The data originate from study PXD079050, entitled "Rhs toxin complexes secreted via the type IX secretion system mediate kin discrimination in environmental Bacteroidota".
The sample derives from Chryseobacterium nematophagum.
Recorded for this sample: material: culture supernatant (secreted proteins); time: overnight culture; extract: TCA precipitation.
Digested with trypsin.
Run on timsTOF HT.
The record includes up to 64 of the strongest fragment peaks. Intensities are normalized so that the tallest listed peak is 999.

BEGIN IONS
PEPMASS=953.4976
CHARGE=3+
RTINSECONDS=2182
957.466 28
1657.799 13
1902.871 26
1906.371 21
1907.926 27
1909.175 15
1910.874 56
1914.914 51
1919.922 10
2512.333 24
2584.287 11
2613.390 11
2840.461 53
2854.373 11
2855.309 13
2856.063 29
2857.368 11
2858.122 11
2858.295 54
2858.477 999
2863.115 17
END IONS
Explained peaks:
y23: 2512.333
b24: 2584.287
y24: 2613.390
precursor: 2858.477
Candidates:
1. MNTPVHTENQAGTYTLKDIVVDGVKK | low
Precursor neutral mass: 2857.471 Da